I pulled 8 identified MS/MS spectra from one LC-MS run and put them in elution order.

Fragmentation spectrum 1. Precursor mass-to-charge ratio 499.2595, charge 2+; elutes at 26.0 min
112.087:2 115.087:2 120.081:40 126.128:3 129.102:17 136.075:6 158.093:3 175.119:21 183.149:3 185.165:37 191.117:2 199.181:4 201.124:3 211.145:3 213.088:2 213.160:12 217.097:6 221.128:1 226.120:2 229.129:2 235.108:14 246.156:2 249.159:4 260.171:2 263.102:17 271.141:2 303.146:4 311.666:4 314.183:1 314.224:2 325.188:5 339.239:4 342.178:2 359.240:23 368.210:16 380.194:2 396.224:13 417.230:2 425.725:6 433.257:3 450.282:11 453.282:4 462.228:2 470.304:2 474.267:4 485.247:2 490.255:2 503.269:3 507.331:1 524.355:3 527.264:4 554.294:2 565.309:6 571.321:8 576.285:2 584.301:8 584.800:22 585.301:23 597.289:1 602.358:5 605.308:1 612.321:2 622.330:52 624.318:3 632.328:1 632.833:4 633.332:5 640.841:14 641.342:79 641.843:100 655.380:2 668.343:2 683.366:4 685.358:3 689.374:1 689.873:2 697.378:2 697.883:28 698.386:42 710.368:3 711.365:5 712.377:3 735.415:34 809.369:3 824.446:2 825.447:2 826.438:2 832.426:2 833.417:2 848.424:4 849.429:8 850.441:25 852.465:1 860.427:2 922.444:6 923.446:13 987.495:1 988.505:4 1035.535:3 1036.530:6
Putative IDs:
1) FDIGDFKR	high, 99%
Calculated mass: 996.5029 Da | Intensity explained: 29% | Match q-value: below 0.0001 | Taxon: Akkermansia muciniphila
Marked peaks: 112.087 (Imm-R-NH3) | 120.081 (Imm-F) | 158.093 (y1-NH3) | 175.119 (y1) | 235.108 (a2) | 263.102 (b2) | 311.666 (y5^2+) | 368.210 (y6^2+) | 425.725 (y7^2+) | 433.257 (y3-NH3) | 450.282 (y3) | 490.255 (p-H2O^2+) | 565.309 (y4) | 605.308 (y5-NH3) | 622.330 (y5) | 735.415 (y6) | 832.426 (y7-H2O) | 833.417 (y7-NH3) | 850.441 (y7)
Another precursor seems to contribute: VLLYRYNPDLAR (3+), giving 213.160 (b2) | 246.156 (y2) | 359.240 (y3) | 474.267 (y4) | 571.321 (y5) | 685.358 (y6) | 848.424 (y7)

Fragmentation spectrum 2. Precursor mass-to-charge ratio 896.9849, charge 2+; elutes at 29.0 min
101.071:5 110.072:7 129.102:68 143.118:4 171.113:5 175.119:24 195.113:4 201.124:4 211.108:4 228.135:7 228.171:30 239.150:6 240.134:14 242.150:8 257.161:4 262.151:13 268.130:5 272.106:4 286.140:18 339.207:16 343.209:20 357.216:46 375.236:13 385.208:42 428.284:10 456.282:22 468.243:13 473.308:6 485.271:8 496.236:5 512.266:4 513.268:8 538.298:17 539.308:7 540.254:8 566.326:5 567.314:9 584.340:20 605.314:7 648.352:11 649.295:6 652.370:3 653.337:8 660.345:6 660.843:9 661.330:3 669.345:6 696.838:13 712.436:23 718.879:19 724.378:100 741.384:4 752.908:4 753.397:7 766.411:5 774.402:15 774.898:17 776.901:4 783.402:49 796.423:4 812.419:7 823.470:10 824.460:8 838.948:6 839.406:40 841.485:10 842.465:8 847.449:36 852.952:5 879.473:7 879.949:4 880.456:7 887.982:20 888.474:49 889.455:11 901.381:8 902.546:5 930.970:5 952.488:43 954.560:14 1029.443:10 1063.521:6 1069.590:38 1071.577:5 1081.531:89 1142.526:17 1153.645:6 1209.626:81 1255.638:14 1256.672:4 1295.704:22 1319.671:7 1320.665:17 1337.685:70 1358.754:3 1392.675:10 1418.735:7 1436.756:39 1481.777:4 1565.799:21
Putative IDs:
1) VKEVQKEIDWYLSR	high, 99%
Calculated mass: 1791.9519 Da | Intensity explained: 69% | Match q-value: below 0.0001 | Taxon: Akkermansia muciniphila
Marked peaks: 101.071 (Imm-Q) | 175.119 (y1) | 201.124 (int(LS)) | 228.135 (int(VQ)) | 228.171 (b2) | 257.161 (int(QK)) | 262.151 (y2) | 339.207 (b3-H2O) | 357.216 (b3) | 375.236 (y3) | 428.284 (a4) | 456.282 (b4) | 485.271 (int(KEVQ)) | 538.298 (y4) | 566.326 (b5-H2O) | 567.314 (b5-NH3) | 584.340 (b5) | 605.314 (y9^2+) | 660.345 (y10-H2O^2+) | 669.345 (y10^2+) | 712.436 (b6) | 718.879 (y11^2+) | 724.378 (y5) | 766.411 (b12^2+) | 774.402 (y12-H2O^2+) | 774.898 (y12-H2O^2+ 13C) | 783.402 (y12^2+) | 823.470 (b7-H2O) | 824.460 (b7-NH3) | 839.406 (y6) | 841.485 (b7) | 847.449 (y13^2+) | 887.982 (p-H2O^2+) | 888.474 (p-NH3^2+) | 952.488 (y7) | 954.560 (b8) | 1063.521 (y8-H2O) | 1069.590 (b9) | 1081.531 (y8) | 1209.626 (y9) | 1319.671 (y10-H2O) | 1320.665 (y10-NH3) | 1337.685 (y10) | 1418.735 (b11) | 1436.756 (y11) | 1565.799 (y12)

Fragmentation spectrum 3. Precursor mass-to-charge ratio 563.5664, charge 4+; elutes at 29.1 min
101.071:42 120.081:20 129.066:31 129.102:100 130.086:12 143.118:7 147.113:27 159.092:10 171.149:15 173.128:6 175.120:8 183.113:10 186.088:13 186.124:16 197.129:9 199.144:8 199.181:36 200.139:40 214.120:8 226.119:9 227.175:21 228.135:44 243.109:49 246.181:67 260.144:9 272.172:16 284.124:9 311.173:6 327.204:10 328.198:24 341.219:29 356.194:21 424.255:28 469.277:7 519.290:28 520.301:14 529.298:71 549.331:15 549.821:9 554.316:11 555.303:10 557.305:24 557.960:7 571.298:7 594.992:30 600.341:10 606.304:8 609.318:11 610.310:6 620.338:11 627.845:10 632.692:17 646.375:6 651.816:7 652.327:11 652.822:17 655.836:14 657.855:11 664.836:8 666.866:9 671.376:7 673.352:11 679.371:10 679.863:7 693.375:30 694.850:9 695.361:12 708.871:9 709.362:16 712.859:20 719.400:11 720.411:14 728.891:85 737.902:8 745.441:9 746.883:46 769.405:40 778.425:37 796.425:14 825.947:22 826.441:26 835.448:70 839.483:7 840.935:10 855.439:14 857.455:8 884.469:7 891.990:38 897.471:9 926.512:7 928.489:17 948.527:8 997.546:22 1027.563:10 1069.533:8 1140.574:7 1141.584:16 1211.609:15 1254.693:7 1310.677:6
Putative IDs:
1) GANLILNVAADKTGRLDPADVK	high, 99%
Calculated mass: 2250.2332 Da | Intensity explained: 59% | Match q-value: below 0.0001 | Taxon: Akkermansia muciniphila
Marked peaks: 101.071 (a2) | 129.066 (b2) | 129.102 (y1-H2O) | 130.086 (y1-NH3) | 147.113 (y1) | 186.088 (int(AN)) | 186.124 (int(NV-CO)) | 199.181 (int(LI-CO)) | 200.139 (int(NL-CO)) | 214.120 (int(NV)) | 227.175 (int(LI)) | 228.135 (int(NL)) | 243.109 (b3) | 246.181 (y2) | 284.124 (int(DPA)) | 327.204 (int(LNV)) | 328.198 (a4) | 341.219 (int(NLI)) | 356.194 (b4) | 469.277 (b5) | 519.290 (y15^3+) | 529.298 (y5) | 557.305 (y16^3+) | 594.992 (y17^3+) | 600.341 (y11^2+) | 632.692 (y18^3+) | 657.855 (y12^2+) | 679.371 (b7-NH3) | 693.375 (y13^2+) | 728.891 (y14^2+) | 778.425 (y15^2+) | 826.441 (y16-H2O^2+) | 835.448 (y16^2+) | 891.990 (y17^2+) | 948.527 (y18^2+)

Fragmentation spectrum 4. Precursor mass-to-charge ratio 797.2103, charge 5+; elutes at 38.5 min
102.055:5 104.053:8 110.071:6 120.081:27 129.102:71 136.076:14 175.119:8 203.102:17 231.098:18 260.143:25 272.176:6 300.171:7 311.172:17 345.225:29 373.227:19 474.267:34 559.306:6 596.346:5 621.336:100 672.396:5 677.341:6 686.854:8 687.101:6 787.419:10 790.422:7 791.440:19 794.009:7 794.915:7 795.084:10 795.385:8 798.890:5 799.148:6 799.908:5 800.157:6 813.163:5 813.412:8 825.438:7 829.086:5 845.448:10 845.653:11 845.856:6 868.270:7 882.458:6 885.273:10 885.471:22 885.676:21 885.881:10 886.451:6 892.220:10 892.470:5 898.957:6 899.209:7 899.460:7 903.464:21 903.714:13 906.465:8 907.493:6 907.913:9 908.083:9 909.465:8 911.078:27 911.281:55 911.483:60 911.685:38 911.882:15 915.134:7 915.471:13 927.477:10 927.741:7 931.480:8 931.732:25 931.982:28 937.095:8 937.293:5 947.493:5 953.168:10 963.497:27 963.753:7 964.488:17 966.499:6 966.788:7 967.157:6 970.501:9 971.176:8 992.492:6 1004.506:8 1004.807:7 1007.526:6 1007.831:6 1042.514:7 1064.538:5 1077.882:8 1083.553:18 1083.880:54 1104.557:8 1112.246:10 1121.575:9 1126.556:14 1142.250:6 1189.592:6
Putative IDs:
1) MKIWLDGKLVEQEEAKTSVFDHGTLYGDGIFEGIR	fairly high, 90%
Calculated mass: 3980.9982 Da | Intensity explained: 30% | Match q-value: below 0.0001 | Taxon: Akkermansia muciniphila
Marked peaks: 102.055 (Imm-E) | 104.053 (Imm-M) | 110.071 (Imm-H) | 120.081 (Imm-F) | 136.076 (Imm-Y) | 175.119 (y1) | 260.143 (b2) | 311.172 (y5^2+) | 345.225 (y3) | 373.227 (b3) | 474.267 (y4) | 559.306 (b4) | 621.336 (y5) | 672.396 (b5) | 787.419 (b6) | 791.440 (y7) | 906.465 (y8) | 915.134 (b24^3+) | 915.471 (b24^3+ 13C) | 963.497 (y9) | 1042.514 (y19^2+) | 1064.538 (b28^3+) | 1126.556 (y10)

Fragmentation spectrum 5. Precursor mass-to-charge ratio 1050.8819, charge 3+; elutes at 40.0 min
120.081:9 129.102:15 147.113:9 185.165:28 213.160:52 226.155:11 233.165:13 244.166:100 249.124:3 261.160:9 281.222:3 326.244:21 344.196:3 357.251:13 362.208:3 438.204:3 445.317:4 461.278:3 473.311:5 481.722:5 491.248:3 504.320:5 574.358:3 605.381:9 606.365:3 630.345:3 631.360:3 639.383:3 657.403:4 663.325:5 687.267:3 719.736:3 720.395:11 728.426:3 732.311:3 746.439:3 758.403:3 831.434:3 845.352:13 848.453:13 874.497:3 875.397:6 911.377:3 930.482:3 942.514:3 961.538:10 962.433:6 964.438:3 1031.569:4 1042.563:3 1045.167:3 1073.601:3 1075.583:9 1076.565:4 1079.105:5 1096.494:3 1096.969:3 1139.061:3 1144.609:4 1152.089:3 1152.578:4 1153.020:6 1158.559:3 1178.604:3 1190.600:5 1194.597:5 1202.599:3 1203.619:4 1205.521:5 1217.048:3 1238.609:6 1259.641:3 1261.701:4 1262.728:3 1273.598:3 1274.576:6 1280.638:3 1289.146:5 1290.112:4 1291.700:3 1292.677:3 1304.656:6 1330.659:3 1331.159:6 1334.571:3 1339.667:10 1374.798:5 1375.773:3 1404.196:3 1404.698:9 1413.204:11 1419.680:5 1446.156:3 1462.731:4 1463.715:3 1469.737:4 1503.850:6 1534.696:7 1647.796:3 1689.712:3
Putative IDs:
1) VLIFTTAQSAKTLELDDNDNLQDTFIPK	high, 99%
Calculated mass: 3149.6132 Da | Intensity explained: 71% | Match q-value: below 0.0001 | Taxon: Akkermansia muciniphila
Marked peaks: 120.081 (Imm-F) | 129.102 (y1-H2O) | 147.113 (y1) | 185.165 (a2) | 213.160 (b2) | 226.155 (y2-H2O) | 233.165 (int(IF-CO)) | 244.166 (y2) | 249.124 (int(FT)) | 261.160 (int(IF)) | 326.244 (b3) | 344.196 (int(IFT-H2O)) | 357.251 (y3) | 362.208 (int(IFT)) | 445.317 (a4) | 473.311 (b4) | 504.320 (y4) | 574.358 (b5) | 631.360 (b12^2+) | 657.403 (b6-H2O) | 720.395 (y6) | 728.426 (b7-H2O) | 746.439 (b7) | 831.434 (y7-NH3) | 848.453 (y7) | 874.497 (b8) | 961.538 (b9) | 1075.583 (y9) | 1139.061 (y20^2+) | 1152.089 (b21^2+) | 1190.600 (y10) | 1194.597 (y21-NH3^2+) | 1238.609 (y22^2+) | 1261.701 (b12) | 1280.638 (y23-NH3^2+) | 1289.146 (y23^2+) | 1304.656 (y11) | 1330.659 (y24-H2O^2+) | 1331.159 (y24-NH3^2+) | 1339.667 (y24^2+) | 1374.798 (b13) | 1404.196 (y25-H2O^2+) | 1404.698 (y25-NH3^2+) | 1413.204 (y25^2+) | 1419.680 (y12) | 1469.737 (y26^2+) | 1503.850 (b14) | 1534.696 (y13) | 1647.796 (y14)

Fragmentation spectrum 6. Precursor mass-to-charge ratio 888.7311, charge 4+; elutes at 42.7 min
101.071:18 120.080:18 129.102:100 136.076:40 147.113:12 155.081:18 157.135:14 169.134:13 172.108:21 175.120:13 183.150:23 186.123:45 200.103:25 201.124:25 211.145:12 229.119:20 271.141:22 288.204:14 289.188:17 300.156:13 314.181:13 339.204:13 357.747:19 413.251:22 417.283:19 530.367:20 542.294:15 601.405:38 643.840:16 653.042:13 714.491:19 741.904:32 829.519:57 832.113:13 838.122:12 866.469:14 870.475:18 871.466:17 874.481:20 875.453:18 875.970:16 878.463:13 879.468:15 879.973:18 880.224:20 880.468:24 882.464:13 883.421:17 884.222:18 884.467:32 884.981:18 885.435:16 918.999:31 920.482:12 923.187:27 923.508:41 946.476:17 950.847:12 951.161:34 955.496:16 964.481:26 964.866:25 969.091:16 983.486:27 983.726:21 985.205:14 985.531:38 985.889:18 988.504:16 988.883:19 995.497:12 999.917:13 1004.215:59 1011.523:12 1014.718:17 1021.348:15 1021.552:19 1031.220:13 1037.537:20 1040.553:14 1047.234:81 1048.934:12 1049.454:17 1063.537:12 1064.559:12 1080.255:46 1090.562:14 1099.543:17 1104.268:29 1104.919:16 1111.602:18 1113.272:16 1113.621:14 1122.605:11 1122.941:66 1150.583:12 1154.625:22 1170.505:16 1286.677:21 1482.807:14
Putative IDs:
1) GKGAVEGWVAVVRPGNILFEVGGVTESQAREALR	fairly high, 90%
Calculated mass: 3550.9008 Da | Intensity explained: 30% | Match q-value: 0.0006 | Taxon: Akkermansia muciniphila
Marked peaks: 101.071 (Imm-Q) | 120.080 (Imm-F) | 175.120 (y1) | 186.123 (b2) | 288.204 (y2) | 300.156 (b7^2+) | 314.181 (b4) | 413.251 (b5) | 542.294 (b6) | 866.469 (y24^3+) | 874.481 (y33^4+) | 884.222 (p-H2O^4+) | 884.467 (b9) | 923.187 (y26^3+) | 955.496 (b10) | 985.205 (y27^3+) | 985.531 (y27^3+ 13C) | 1004.215 (y28^3+) | 1037.537 (b11-NH3) | 1040.553 (b20^2+) | 1047.234 (y29^3+) | 1064.559 (y20-H2O^2+) | 1080.255 (y30^3+) | 1122.941 (y32^3+)

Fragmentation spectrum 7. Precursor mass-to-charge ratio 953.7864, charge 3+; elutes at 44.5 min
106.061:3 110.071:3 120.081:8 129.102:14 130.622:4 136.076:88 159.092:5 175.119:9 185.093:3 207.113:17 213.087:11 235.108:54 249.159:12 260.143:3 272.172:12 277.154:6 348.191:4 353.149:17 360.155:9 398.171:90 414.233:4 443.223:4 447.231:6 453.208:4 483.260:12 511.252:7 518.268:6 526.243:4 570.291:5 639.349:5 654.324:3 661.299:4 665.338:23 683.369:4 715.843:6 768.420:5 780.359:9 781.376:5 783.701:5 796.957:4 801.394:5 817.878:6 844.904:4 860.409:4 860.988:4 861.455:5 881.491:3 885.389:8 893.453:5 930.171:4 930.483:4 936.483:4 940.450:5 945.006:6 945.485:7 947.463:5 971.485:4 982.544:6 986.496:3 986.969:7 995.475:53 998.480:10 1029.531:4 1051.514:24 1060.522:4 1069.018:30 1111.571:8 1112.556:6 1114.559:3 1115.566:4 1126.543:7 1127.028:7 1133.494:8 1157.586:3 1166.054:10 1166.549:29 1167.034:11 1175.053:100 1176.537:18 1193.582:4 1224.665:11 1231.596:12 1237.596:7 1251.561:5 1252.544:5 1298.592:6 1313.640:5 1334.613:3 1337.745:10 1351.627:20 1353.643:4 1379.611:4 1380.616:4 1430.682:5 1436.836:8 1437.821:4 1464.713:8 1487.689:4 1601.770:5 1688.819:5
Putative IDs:
1) YAYLPDFPGFSHINADGTLDFATNGR	high, 99%
Calculated mass: 2858.3300 Da | Intensity explained: 67% | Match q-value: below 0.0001 | Taxon: Akkermansia muciniphila
Marked peaks: 110.071 (Imm-H) | 120.081 (Imm-F) | 136.076 (Imm-Y) | 175.119 (y1) | 185.093 (int(PD-CO)) | 207.113 (a2) | 213.087 (int(PD)) | 235.108 (b2) | 249.159 (int(YL-CO)) | 277.154 (int(YL)) | 348.191 (int(AYL)) | 360.155 (int(PDF)) | 398.171 (b3) | 447.231 (y4) | 483.260 (a4) | 511.252 (b4) | 518.268 (y5) | 526.243 (int(PGFSH)) | 661.299 (int(PDFPGF)) | 665.338 (y6) | 780.359 (y7) | 801.394 (y15^2+) | 844.904 (y16^2+) | 893.453 (y8) | 986.969 (y19-NH3^2+) | 995.475 (y19^2+) | 1051.514 (y10) | 1069.018 (y20^2+) | 1126.543 (y21^2+) | 1166.054 (y22-H2O^2+) | 1166.549 (y11) | 1175.053 (y22^2+) | 1231.596 (y23^2+) | 1237.596 (y12) | 1334.613 (y13-NH3) | 1351.627 (y13) | 1464.713 (y14) | 1601.770 (y15) | 1688.819 (y16)

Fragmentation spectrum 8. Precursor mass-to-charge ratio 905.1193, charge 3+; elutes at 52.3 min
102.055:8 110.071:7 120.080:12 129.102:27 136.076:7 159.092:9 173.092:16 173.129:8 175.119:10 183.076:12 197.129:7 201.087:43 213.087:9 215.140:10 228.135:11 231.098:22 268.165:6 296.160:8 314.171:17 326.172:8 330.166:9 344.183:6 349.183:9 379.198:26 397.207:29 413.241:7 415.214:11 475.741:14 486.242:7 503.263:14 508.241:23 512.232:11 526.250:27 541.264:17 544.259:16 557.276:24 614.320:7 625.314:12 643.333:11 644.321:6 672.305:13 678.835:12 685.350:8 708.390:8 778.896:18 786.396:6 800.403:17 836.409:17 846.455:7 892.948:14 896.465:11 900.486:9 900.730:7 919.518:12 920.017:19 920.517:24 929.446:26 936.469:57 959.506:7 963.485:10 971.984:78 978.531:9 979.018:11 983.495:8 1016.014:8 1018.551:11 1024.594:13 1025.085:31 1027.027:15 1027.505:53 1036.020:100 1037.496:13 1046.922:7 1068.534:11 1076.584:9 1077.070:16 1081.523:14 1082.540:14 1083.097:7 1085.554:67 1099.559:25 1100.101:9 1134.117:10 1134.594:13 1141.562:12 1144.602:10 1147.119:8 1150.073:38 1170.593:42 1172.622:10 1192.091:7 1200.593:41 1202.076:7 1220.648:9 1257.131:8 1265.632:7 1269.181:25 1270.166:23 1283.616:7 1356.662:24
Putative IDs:
1) EALTEVQASLDSLWAAVEKDAHSRS	high, 99%
Calculated mass: 2712.3355 Da | Intensity explained: 64% | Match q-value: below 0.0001 | Taxon: Akkermansia muciniphila
Marked peaks: 102.055 (a1) | 110.071 (Imm-H) | 159.092 (Imm-W) | 173.092 (a2) | 183.076 (b2-H2O) | 197.129 (int(LT-H2O)) | 201.087 (b2) | 213.087 (int(TE-H2O)) | 215.140 (int(LT)) | 228.135 (int(VQ)) | 231.098 (int(TE)) | 296.160 (b3-H2O) | 314.171 (b3) | 326.172 (int(LTE-H2O)) | 330.166 (int(TEV)) | 344.183 (int(LTE)) | 349.183 (y3) | 397.207 (b4-H2O) | 415.214 (b4) | 486.242 (y4) | 526.250 (b5-H2O) | 541.264 (y10-H2O^2+) | 544.259 (b5) | 557.276 (y5) | 625.314 (b6-H2O) | 643.333 (b6) | 672.305 (y6) | 678.835 (y12^2+) | 778.896 (y14^2+) | 800.403 (y7) | 836.409 (y15^2+) | 892.948 (y16^2+) | 929.446 (b9) | 936.469 (y17^2+) | 963.485 (y18-NH3^2+) | 971.984 (y18^2+) | 1027.505 (y19-NH3^2+) | 1036.020 (y19^2+) | 1081.523 (y10-H2O) | 1082.540 (y10-NH3) | 1085.554 (y20^2+) | 1099.559 (y10) | 1141.562 (y21-NH3^2+) | 1150.073 (y21^2+) | 1170.593 (y11) | 1192.091 (y22-NH3^2+) | 1200.593 (y22^2+) | 1257.131 (y23^2+) | 1356.662 (y12)

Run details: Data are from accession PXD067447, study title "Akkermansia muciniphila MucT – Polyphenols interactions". The sample derives from Akkermansia muciniphila ATCC BAA-835. Sample conditions: strain: MucT (ATCC BAA-835); material: cells; medium: basal medium; treatment: vehicle control; time: 12 h. Proteins were proteolysed with trypsin. Instrument and fragmentation method: Orbitrap Exploris 480, HCD.